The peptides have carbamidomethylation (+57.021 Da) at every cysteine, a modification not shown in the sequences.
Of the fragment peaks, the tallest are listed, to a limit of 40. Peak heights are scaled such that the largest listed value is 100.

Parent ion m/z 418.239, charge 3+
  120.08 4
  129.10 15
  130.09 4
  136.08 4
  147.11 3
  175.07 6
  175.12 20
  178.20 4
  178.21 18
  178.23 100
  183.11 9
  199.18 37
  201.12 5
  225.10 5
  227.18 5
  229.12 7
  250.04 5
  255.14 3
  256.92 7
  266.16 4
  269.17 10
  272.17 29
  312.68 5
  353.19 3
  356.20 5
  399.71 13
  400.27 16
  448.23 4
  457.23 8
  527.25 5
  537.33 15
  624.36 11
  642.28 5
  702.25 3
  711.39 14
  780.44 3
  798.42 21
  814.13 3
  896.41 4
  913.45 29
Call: LLLDSSSHKPR
ID confidence: very high
Mods: none; Calculated mass: 1251.6935 Da; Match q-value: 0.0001; Neutral mass: 1251.695 Da; Order taken from the database: none
Explained peaks:
  120.08 4 = n/a
  129.10 15 = n/a
  130.09 4 = n/a
  136.08 4 = n/a
  147.11 3 = n/a
  175.07 6 = internal-SS
  175.12 20 = y(1)
  178.20 4 = n/a
  178.21 18 = n/a
  178.23 100 = n/a
  183.11 9 = n/a
  199.18 37 = a(2)
  201.12 5 = internal-LD-CO
  225.10 5 = internal-SH
  227.18 5 = b(2)
  229.12 7 = internal-LD
  250.04 5 = n/a
  255.14 3 = y(2)-NH3
  256.92 7 = n/a
  266.16 4 = internal-HK
  269.17 10 = y(4)++
  272.17 29 = y(2)
  312.68 5 = y(5)++
  353.19 3 = internal-SHK
  356.20 5 = y(6)++
  399.71 13 = y(7)++
  400.27 16 = y(3)
  448.23 4 = y(8)-H2O++
  457.23 8 = y(8)++
  527.25 5 = n/a
  537.33 15 = y(4)
  624.36 11 = y(5)
  642.28 5 = n/a
  702.25 3 = n/a
  711.39 14 = y(6)
  780.44 3 = n/a
  798.42 21 = y(7)
  814.13 3 = n/a
  896.41 4 = y(8)-NH3
  913.45 29 = y(8)

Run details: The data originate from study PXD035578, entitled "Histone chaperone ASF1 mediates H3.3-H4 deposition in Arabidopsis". The analysed material came from Arabidopsis thaliana. The peptides result from digestion with trypsin. The method of fragmentation was HCD.